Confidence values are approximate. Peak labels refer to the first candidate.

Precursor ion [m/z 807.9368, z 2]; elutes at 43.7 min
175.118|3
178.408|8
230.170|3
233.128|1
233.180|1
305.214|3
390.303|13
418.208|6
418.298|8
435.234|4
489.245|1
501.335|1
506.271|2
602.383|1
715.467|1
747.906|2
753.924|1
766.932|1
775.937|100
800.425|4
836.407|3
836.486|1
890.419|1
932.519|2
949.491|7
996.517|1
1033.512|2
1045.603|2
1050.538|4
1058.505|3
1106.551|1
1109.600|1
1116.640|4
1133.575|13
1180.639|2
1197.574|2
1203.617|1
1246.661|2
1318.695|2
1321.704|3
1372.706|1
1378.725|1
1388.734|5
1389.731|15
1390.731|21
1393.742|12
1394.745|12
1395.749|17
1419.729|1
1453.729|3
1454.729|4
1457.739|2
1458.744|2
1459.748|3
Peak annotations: y1 +R 175.118, y3 +PY 435.234, y4 +A 506.271, y7 +GC(cam)L 836.407, y8 +L 949.491, y9 +T 1050.538, y10 +M(ox) 1197.574, b1 +(tmtpro)-I 418.298, b5 836.486, b6 +C(cam) 996.517, b7 +L 1109.600, b8 +A 1180.639, y3-NH3 418.208, y4-NH3 489.245, y9-NH3 1033.512, y10-CH4SO 1133.575, b2-CH4SO 501.335, b3-CH4SO 602.383, b4-CH4SO 715.467, b6-CH4SO 932.519, b7-CH4SO 1045.603, b8-CH4SO 1116.640, a1 390.303, p-CH4SO^2 775.937, cleaved tag 305.214
Call: (tmtpro)-IM(ox)TLGC(cam)LAPYR, 99%
Chemical formula: C65[13C]7H120N16[15N]2O19S2 | Calculated mass: 1613.8594 Da | Precursor mass error: -0.2 ppm | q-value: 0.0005 | Measured neutral mass: 1613.859 Da | Termini: one end was not made by the enzyme | Residues the ladder does not order: P9-Y10

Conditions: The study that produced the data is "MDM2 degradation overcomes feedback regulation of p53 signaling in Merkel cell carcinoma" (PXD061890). Species of origin: Homo sapiens. Enzyme: trypsin. Which instrument and fragmentation? Orbitrap Fusion Lumos and HCD.